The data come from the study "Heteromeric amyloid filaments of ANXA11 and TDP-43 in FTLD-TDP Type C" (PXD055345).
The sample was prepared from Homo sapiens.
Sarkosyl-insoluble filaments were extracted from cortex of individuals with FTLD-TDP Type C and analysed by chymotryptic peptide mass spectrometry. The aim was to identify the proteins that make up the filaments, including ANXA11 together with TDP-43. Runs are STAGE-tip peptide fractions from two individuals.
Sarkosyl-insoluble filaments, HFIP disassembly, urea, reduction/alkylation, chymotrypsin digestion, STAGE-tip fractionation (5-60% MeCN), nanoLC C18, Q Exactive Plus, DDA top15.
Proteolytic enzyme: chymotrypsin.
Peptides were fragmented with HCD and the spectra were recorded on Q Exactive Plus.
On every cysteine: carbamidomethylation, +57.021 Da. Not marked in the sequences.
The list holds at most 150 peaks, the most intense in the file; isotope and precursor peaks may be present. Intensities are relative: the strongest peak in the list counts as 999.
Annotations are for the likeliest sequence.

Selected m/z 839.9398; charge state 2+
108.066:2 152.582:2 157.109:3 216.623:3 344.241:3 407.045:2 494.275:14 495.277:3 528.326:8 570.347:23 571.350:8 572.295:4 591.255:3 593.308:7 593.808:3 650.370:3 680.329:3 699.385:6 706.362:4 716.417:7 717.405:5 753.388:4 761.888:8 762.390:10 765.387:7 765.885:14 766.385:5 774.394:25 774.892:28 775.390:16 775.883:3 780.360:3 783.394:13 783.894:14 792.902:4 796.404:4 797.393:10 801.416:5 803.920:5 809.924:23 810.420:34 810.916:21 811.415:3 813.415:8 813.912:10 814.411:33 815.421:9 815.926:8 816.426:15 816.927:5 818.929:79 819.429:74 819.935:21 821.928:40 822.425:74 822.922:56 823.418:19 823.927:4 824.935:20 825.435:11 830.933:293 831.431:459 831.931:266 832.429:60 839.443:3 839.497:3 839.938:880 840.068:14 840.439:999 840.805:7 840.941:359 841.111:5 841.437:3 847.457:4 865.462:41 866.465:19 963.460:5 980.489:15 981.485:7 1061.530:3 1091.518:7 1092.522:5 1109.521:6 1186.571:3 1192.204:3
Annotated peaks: 494.275 is y5, 650.370 is y6 +R, 865.462 is y8 +SQ, 980.489 is y9 +D, 1109.521 is y10 +E, 761.888 is y14^2, 570.347 is b5, 699.385 is b6 +E, 814.411 is b7 +D, 593.308 is b10^2 +SQR, 774.394 is b14^2, 847.457 is y8-H2O, 963.460 is y9-NH3, 1091.518 is y10-H2O, 753.388 is y14-NH3^2, 796.404 is b7-H2O, 797.393 is b7-NH3, 765.387 is b14-H2O^2, 765.885 is b14-NH3^2, 830.933 is precursor-H2O^2, 831.431 is precursor-NH3^2, 839.938 is precursor^2, 495.277 is y5 M+1, 571.350 is b5 M+1, 593.808 is b10^2 M+1, 762.390 is y14^2 M+1, 766.385 is b14-NH3^2 M+1, 774.892 is b14^2 M+1, 775.390 is b14^2 M+2, 815.421 is b7 M+1, 831.931 is precursor-NH3^2 M+1, 832.429 is precursor-NH3^2 M+2, 840.439 is precursor^2 M+1, 840.941 is precursor^2 M+2, 841.437 is precursor^2 M+3, 866.465 is y8 M+1, 981.485 is y9 M+1, 1092.522 is y10-H2O M+1
Top candidate: RAVSREDSQRPGAHL 0.90
PTMs: none
Chemical formula: C68H115N27O23
Calculated monoisotopic mass: 1677.8659 Da
Error: -0.5 ppm
Matched intensity: 85%
Bonds covered: 7 of 14
Observed mass: 1677.865 Da
Residues whose order the peaks leave open: A2-R5, S8-Q9, P11-H14